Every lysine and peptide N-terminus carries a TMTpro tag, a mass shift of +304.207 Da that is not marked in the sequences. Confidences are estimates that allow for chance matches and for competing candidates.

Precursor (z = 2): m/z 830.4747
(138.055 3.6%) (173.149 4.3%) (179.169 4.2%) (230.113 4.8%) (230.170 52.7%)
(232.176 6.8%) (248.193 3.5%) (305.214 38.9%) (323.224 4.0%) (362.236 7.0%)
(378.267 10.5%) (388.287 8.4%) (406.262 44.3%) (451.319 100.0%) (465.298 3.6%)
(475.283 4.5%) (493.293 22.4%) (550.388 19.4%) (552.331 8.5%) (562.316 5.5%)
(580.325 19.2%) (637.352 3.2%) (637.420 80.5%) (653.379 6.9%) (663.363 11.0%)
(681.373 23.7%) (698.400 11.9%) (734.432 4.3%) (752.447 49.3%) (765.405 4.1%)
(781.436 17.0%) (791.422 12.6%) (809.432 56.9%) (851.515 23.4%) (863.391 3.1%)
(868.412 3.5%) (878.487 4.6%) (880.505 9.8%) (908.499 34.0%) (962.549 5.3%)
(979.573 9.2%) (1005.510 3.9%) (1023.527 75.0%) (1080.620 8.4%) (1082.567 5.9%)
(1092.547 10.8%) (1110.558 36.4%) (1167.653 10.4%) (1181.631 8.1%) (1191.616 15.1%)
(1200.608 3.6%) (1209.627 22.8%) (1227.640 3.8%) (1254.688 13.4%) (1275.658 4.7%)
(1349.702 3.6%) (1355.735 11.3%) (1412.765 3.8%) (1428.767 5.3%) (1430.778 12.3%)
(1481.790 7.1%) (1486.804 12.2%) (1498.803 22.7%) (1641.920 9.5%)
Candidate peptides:
- TSSTQVDSVK, 0.99
Formula: C58[13C]14H124N14[15N]4O25
Calculated mass: 1658.9336 Da
Share of listed intensity explained: 79%
Bonds covered: 9 of 9
Organism: Mus musculus
Precursor neutral mass: 1658.935 Da
Explained peaks:
- internal TQ, 230.113
- intact tag, 305.214
- a1, 378.267
- b1, 406.262
- y1, 451.319
- a2, 465.298
- b2-18, 475.283
- b2, 493.293
- y2, 550.388
- a3, 552.331
- b3-18, 562.316
- b3, 580.325
- y3, 637.420
- a4, 653.379
- b4-18, 663.363
- b4, 681.373
- y4-18, 734.432
- y4, 752.447
- a5, 781.436
- b5-18, 791.422
- b5, 809.432
- y5, 851.515
- a6, 880.505
- b6, 908.499
- y6-17, 962.549
- y6, 979.573
- b7-18, 1005.510
- b7, 1023.527
- y7, 1080.620
- a8, 1082.567
- b8-18, 1092.547
- b8, 1110.558
- y8, 1167.653
- a9, 1181.631
- b9-18, 1191.616
- b9, 1209.627
- y9, 1254.688

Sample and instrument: Material from Mus musculus was analysed. Sample details: strain: C57BL/6J; genotype: wild type; mixed in run: ages 6, 15, 24 and 30 months. Enzyme: trypsin. Acquired on Orbitrap Fusion Lumos.